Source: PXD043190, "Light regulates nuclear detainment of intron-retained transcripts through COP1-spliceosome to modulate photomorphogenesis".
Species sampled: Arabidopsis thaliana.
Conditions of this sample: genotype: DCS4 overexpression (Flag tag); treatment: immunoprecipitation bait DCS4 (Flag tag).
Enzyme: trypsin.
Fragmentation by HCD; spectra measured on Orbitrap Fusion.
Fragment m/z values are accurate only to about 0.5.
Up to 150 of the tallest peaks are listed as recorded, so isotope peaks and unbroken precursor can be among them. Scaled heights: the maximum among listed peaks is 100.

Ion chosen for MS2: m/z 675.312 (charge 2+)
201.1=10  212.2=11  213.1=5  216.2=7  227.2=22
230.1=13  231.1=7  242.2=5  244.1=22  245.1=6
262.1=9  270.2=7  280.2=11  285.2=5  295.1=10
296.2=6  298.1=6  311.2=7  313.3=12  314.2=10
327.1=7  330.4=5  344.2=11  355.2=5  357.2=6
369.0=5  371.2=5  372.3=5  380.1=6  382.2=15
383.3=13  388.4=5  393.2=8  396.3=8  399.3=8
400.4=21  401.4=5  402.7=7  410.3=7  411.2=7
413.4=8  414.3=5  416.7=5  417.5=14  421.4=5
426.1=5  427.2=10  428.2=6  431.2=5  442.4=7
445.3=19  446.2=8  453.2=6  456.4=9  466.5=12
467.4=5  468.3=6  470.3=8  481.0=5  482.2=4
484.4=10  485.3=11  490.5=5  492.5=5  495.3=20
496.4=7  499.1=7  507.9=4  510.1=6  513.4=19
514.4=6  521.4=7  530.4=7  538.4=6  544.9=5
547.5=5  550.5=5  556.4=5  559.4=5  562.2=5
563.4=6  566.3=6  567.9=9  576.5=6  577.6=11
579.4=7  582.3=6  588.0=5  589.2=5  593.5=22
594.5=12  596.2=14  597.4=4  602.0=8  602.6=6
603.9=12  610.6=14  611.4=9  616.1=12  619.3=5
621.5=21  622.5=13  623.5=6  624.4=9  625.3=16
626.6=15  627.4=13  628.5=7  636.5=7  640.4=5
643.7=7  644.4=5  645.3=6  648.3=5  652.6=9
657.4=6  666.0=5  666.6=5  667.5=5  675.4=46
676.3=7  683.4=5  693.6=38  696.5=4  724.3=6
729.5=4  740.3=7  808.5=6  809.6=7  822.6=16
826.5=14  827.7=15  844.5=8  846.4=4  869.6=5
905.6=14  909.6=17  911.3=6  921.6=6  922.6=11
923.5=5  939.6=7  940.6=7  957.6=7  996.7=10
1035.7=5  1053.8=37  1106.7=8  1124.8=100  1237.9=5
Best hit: DNNTPSQSIISSS [very strong]
Mods: none
Chemical formula: C53H88N16O25
Theoretical neutral mass: 1348.6107 Da
Intensity explained: 16%
Backbone bonds with an ion: 8 of 12
Explained peaks:
280.2 y3
393.2 y4
593.5 y6
808.5 y8
905.6 y9
230.1 b2
344.2 b3
445.3 b4
844.5 b8
957.6 b9
262.1 y3-H2O
212.2 b2-H2O
427.2 b4-H2O
826.5 b8-H2O
939.6 b9-H2O
1053.8 b10-NH3
446.2 b4 13C
594.5 y6 13C